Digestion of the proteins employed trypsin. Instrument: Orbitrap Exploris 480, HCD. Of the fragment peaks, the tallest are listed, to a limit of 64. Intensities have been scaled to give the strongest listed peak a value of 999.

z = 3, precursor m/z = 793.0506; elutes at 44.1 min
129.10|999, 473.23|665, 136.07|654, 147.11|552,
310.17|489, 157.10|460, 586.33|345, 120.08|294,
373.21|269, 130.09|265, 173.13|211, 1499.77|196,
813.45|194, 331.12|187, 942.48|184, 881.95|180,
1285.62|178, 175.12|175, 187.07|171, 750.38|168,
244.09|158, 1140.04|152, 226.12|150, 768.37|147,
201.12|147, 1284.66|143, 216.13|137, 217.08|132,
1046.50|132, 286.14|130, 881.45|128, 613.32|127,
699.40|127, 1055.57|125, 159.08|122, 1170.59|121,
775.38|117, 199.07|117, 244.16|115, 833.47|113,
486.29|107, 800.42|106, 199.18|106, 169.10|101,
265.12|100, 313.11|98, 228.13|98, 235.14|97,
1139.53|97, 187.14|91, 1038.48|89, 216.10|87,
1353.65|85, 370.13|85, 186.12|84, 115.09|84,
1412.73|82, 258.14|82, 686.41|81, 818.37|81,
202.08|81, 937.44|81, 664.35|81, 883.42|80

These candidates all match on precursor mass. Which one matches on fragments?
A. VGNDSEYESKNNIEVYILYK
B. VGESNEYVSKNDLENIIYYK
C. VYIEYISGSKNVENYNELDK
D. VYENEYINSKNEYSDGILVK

B (VGESNEYVSKNDLENIIYYK). b and y ion matches: 5 for A, 17 for B, 3 for C and 2 for D.

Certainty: almost certain, 99%
Peak labels:
129.10	a2+
130.09	y1-NH3+
136.07	Y immonium
147.11	y1+
157.10	b2+
159.08	int GE-CO
187.07	int GE
199.07	int ES-H2O
202.08	int SN
216.10	int NE-CO
216.13	int SK
217.08	int ES
228.13	int NI
244.09	int NE
258.14	a3+
286.14	b3+
310.17	y2+
313.11	int ESN-H2O
331.12	int ESN
473.23	y3+
586.33	y4+
699.40	y5+
750.38	y12++
813.45	y6+
881.45	y14++
881.95	y14++ isotope
942.48	y7+
1046.50	y17++
1055.57	y8+
1139.53	y19++
1140.04	y19++ isotope
1170.59	y9+
1412.73	y11+
1499.77	y12+